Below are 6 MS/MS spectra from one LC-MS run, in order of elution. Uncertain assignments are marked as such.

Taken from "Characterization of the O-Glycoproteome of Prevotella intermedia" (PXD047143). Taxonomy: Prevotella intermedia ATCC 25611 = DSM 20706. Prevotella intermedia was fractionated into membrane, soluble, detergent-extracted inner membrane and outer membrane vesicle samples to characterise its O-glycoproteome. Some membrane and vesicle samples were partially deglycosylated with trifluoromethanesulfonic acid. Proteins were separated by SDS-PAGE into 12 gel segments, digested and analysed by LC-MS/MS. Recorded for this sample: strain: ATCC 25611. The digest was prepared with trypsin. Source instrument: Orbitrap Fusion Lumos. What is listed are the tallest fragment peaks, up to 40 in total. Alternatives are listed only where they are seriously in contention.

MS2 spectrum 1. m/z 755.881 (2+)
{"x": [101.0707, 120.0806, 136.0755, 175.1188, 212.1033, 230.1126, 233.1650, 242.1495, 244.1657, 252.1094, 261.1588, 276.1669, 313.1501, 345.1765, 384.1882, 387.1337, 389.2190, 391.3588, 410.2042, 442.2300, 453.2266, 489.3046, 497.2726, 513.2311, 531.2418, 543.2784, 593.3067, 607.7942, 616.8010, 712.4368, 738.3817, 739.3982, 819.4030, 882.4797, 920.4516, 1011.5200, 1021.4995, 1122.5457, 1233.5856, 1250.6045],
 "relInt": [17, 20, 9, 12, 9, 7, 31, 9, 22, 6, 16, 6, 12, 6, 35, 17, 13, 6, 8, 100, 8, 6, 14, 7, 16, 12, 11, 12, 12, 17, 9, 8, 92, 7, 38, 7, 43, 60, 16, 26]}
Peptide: FLQTTTPEK[Carboxymethyl]MTR
Match confidence: 0.70
Lower-ranked matches: something unlisted, 0.30
Ion assignments:
mz,ion
101.0707,Q immonium
120.0806,F immonium
175.1188,y1
212.1033,int. QT-18
230.1126,int. QT
233.1650,a2
242.1495,int. LQ
261.1588,b2
276.1669,y2
389.2190,b3
410.2042,y6(2+)
593.3067,y4
616.8010,y10-18(2+)
819.4030,y6
920.4516,y7
1021.4995,y8
1122.5457,y9
1233.5856,y10-17
1250.6045,y10

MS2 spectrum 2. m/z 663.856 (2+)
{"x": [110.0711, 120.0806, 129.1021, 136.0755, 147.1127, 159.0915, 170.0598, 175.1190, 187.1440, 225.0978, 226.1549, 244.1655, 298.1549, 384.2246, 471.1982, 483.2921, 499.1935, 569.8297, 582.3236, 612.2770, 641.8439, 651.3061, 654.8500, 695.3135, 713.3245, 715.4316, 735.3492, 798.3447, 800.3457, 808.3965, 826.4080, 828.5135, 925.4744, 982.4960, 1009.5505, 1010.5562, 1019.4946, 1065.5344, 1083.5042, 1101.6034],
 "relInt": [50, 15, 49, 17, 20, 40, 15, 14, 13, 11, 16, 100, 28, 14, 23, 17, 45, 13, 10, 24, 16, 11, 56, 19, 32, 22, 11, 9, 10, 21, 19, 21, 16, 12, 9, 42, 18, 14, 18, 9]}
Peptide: [Delta:H(2)C(2)]-YGDHLTIVGTPK
Match confidence: 0.35
Lower-ranked matches: something unlisted, 0.65
Ion assignments:
mz,ion
110.0711,H immonium
129.1021,y1-18
136.0755,Y immonium
147.1127,y1
226.1549,y2-18
244.1655,y2
384.2246,y4-18
471.1982,a4
483.2921,y9(2+)
499.1935,b4
612.2770,b5
654.8500,parent-18(2+)
695.3135,b6-18
713.3245,b6
715.4316,y7
808.3965,b7-18
826.4080,b7
828.5135,y8
925.4744,b8
982.4960,b9
1065.5344,b10-18

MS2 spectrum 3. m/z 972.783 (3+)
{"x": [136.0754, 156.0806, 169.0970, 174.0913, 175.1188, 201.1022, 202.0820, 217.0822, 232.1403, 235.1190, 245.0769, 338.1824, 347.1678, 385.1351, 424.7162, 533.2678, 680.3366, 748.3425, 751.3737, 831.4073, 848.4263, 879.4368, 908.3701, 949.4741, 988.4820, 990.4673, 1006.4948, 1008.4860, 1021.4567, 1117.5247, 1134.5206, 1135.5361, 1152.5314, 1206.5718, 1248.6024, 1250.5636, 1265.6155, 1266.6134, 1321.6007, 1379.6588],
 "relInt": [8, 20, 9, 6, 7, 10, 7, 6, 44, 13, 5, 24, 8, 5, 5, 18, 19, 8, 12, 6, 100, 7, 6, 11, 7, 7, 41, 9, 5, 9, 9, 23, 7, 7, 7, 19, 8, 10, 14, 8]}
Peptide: [Acetyl]-WTTPHTIESGLNSEADEGTPAFSVDGR
Match confidence: 0.85
Lower-ranked matches: something unlisted, 0.15
Ion assignments:
mz,ion
169.0970,int. PA
175.1188,y1
201.1022,a1
202.0820,int. NS
217.0822,int. ES
232.1403,y2
235.1190,int. PH
245.0769,int. DE
347.1678,y3
424.7162,y8(2+)
533.2678,y5
680.3366,y6
748.3425,b6-18
751.3737,y7
831.4073,y8-17
848.4263,y8
879.4368,b7
949.4741,y9
988.4820,y10-18
990.4673,b8-18
1006.4948,y10
1008.4860,b8
1117.5247,y11-18
1134.5206,b10-18
1135.5361,y11
1152.5314,b10
1250.5636,y12
1265.6155,b11
1266.6134,b11 13C
1321.6007,y13
1379.6588,b12

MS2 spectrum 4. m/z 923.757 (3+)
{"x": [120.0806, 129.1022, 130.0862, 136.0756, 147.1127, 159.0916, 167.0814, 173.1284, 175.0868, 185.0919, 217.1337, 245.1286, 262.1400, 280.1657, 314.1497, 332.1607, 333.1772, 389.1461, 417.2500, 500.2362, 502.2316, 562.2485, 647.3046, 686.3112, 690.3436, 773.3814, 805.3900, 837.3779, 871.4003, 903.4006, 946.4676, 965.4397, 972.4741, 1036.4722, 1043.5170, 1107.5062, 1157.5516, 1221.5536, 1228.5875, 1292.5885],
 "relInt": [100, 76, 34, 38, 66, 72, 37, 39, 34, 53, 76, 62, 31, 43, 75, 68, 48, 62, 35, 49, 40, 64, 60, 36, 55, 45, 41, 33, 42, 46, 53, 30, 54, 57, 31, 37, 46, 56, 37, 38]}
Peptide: FPSISDWIW[Oxidation]SNQANAAQM[Oxidation]KNDADK
Match confidence: 0.55
Lower-ranked matches: FPSISDW[Oxidation]IWSNQANAAQM[Oxidation]KNDADK, 0.15; something unlisted, 0.30
Ion assignments for the leading candidate:
mz,ion
120.0806,F immonium
129.1022,y1-18
130.0862,y1-17
147.1127,y1
159.0916,W immonium
167.0814,int. PS-18
185.0919,int. PS
217.1337,a2
245.1286,b2
262.1400,y2
314.1497,b3-18
332.1607,b3
333.1772,y3
389.1461,int. SDW
500.2362,int. PSISD
502.2316,int. ISDW
562.2485,y5
647.3046,b6
686.3112,int. PSISDW
690.3436,y6
773.3814,y7-64
837.3779,y7
903.4006,y16-18(2+)
946.4676,b8
965.4397,y8
972.4741,y9-64
1036.4722,y9
1043.5170,y10-64
1107.5062,y10
1157.5516,y11-64
1221.5536,y11
1228.5875,y12-64
1292.5885,y12

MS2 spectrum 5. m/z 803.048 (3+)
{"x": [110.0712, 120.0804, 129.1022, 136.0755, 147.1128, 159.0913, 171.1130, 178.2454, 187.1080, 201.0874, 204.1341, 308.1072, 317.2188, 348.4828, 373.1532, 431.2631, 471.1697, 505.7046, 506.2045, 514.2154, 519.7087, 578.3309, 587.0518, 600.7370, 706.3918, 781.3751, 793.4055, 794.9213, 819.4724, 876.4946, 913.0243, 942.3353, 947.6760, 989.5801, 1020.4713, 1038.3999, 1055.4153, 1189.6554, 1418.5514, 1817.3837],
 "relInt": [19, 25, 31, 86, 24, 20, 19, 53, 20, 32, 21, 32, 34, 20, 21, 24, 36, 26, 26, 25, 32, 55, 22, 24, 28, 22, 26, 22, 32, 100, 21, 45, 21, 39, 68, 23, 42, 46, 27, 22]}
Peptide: GW[Oxidation]DSHDNNLYAELGLQFNLGK
Match confidence: 0.60
Lower-ranked matches: GWDSH[Oxidation]DNNLYAELGLQFNLGK, 0.05; something unlisted, 0.35
Ion assignments for the leading candidate:
mz,ion
110.0712,H immonium
120.0804,F immonium
129.1022,y1-18
136.0755,Y immonium
147.1128,y1
159.0913,W immonium
171.1130,int. LG
187.1080,y2-17
201.0874,int. AE
204.1341,y2
317.2188,y3
431.2631,y4
578.3309,y5
600.7370,b10-18(2+)
706.3918,y6
819.4724,y7
876.4946,y8
942.3353,b8
989.5801,y9
1038.3999,b9-17
1055.4153,b9
1189.6554,y11
1418.5514,b12

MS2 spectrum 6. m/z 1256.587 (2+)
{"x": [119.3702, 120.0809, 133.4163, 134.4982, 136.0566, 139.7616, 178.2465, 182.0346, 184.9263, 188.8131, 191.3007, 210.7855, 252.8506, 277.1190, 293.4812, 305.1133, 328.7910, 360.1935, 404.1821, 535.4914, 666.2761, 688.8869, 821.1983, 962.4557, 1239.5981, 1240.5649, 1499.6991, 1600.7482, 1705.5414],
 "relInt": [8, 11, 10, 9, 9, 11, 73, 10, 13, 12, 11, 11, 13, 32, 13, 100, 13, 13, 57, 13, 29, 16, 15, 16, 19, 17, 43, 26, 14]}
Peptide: [Delta:H(2)C(2)]-DYVFDFVTPYPDFDIDYLNK
Match confidence: 0.35
Lower-ranked matches: something unlisted, 0.65
Ion assignments:
mz,ion
120.0809,F immonium
277.1190,a2
305.1133,b2
404.1821,b3
666.2761,b5
1239.5981,y10
1499.6991,y12
1600.7482,y13